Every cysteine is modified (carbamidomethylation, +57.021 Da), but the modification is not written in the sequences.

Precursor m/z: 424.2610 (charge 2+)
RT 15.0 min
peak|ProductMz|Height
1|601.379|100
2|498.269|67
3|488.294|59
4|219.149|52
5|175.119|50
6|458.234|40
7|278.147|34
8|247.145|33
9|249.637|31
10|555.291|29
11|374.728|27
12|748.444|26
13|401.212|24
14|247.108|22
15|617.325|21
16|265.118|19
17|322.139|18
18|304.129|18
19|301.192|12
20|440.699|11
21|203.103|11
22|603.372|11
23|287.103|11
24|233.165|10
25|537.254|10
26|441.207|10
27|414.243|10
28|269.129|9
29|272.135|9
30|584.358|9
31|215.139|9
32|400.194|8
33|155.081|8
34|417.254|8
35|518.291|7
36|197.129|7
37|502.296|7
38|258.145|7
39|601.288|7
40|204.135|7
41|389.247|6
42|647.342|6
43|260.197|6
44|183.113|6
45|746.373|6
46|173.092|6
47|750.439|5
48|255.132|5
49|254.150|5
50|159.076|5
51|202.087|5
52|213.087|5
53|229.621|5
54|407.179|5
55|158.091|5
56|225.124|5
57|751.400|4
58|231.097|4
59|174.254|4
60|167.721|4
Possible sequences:
* VFIANKR [confident, 99%]
Theoretical neutral mass: 846.5076 Da
Share of listed intensity explained: 39%
Bonds covered: 5 of 6
Organism: Aquifex aeolicus
Order not shown by the fragments: N5-K6
Labelled peaks:
158.091	y1-17
175.119	y1
219.149	a2
247.145	b2
301.192	y5^2
374.728	y6^2
417.254	y3
488.294	y4
584.358	y5-17
601.379	y5
748.444	y6

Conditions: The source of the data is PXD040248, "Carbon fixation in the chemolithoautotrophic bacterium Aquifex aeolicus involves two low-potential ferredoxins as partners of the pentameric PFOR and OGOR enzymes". Source species: Aquifex aeolicus. Conditions of this sample: strain: VF5; material: cells; medium: SME mineral medium with H2/CO2 and thiosulfate; time: late exponential phase; extract: soluble fraction. enzyme=trypsin. MS2 spectra: HCD, acquired on Q Exactive.